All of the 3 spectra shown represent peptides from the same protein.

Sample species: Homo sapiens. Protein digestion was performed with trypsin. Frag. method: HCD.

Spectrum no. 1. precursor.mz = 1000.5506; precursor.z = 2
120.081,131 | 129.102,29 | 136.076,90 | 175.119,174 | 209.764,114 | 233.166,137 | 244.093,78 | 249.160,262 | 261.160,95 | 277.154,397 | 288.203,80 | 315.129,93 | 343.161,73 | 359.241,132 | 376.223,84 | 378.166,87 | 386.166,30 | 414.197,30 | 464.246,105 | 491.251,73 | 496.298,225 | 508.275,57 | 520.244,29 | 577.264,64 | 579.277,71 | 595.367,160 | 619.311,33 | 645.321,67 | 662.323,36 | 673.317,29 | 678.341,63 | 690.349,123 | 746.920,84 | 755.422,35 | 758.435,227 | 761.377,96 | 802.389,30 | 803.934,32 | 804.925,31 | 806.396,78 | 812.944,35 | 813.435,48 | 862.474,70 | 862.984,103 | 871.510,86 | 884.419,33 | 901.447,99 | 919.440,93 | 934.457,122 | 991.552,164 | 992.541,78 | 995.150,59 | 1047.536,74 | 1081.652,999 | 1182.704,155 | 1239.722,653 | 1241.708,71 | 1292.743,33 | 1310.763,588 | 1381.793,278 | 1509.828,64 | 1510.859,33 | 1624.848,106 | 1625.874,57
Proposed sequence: LYVDQAAGTPLLYVHALR
Est. probability: 99%
Peak assignments:
* 175.119 = y1
* 288.203 = y2
* 359.241 = y3
* 496.298 = y4
* 595.367 = y5
* 758.435 = y6
* 871.510 = y7
* 1081.652 = y9
* 1182.704 = y10
* 1239.722 = y11
* 1310.763 = y12
* 1381.793 = y13
* 1509.828 = y14
* 755.422 = y14(2+)
* 812.944 = y15(2+)
* 862.474 = y16(2+)
* 277.154 = b2
* 376.223 = b3
* 491.251 = b4
* 619.311 = b5
* 690.349 = b6
* 761.377 = b7
* 919.440 = b9
* 1292.743 = y12-H2O
* 746.920 = y14-NH3(2+)
* 803.934 = y15-H2O(2+)
* 673.317 = b6-NH3
* 901.447 = b9-H2O
* 1624.848 = b15-NH3
* 249.160 = a2
* 991.552 = precursor-H2O(2+)
* 244.093 = int DQ
* 315.129 = int DQA
* 343.161 = int VDQ
* 378.166 = int YVD
* 386.166 = int DQAA
* 414.197 = int VDQA
* 136.076 = immonium Y

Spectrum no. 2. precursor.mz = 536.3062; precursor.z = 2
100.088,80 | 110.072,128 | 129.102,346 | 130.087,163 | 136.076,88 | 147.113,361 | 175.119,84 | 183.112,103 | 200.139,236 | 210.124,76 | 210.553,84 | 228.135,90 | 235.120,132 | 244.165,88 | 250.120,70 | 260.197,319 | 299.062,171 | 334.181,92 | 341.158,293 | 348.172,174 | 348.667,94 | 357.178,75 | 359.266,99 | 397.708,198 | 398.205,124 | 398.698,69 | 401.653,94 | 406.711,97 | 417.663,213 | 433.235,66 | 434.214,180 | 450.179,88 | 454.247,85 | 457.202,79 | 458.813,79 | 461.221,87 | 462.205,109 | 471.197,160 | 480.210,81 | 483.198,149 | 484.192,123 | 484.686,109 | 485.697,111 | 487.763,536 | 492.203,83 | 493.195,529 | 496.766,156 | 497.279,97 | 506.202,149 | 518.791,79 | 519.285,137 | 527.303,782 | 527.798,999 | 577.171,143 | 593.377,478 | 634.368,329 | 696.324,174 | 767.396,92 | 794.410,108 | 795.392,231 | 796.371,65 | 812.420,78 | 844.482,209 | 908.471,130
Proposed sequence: QVNHPHVIK
Est. probability: 98%
Peak assignments:
* 147.113 = y1
* 260.197 = y2
* 359.266 = y3
* 593.377 = y5
* 844.482 = y7
* 228.135 = b2
* 357.178 = b6(2+)
* 812.420 = b7
* 406.711 = b7(2+)
* 129.102 = y1-H2O
* 130.087 = y1-NH3
* 210.124 = b2-H2O
* 461.221 = b4-H2O
* 462.205 = b4-NH3
* 696.324 = b6-NH3
* 348.172 = b6-H2O(2+)
* 348.667 = b6-NH3(2+)
* 794.410 = b7-H2O
* 795.392 = b7-NH3
* 397.708 = b7-H2O(2+)
* 908.471 = b8-NH3
* 454.247 = b8-H2O(2+)
* 200.139 = a2
* 527.303 = precursor-H2O(2+)
* 527.798 = precursor-NH3(2+)
* 235.120 = int HP
* 110.072 = immonium H

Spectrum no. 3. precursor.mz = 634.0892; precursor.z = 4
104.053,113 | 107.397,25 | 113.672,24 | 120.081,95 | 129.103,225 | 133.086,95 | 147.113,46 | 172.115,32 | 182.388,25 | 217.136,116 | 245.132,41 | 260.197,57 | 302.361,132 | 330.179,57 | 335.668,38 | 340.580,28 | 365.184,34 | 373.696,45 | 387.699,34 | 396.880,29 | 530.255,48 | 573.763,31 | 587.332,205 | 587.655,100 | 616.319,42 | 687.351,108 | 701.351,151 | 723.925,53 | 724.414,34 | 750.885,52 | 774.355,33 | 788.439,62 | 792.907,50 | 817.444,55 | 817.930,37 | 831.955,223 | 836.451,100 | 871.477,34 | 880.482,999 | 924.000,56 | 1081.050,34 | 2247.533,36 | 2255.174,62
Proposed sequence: MLKENASPSELRDLLSEFNVLK
Est. probability: 99%
Peak assignments:
* 147.113 = y1
* 260.197 = y2
* 836.451 = y7
* 723.925 = y12(2+)
* 788.439 = y13(2+)
* 831.955 = y14(2+)
* 880.482 = y15(2+)
* 587.332 = y15(3+)
* 924.000 = y16(2+)
* 1081.050 = y19(2+)
* 245.132 = b2
* 616.319 = b5
* 687.351 = b6
* 387.699 = b7(2+)
* 792.907 = b14(2+)
* 129.103 = y1-H2O
* 871.477 = y15-H2O(2+)
* 335.668 = b6-NH3(2+)
* 217.136 = a2
* 104.053 = immonium M
* 120.081 = immonium F

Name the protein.
Proto-oncogene tyrosine-protein kinase receptor Ret (RET, P07949).

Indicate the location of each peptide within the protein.
LYVDQAAGTPLLYVHALR (40-57), MLKENASPSELRDLLSEFNVLK (759-780), QVNHPHVIK (781-789).

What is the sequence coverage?
Of 1114 residues, they cover 49 (4%).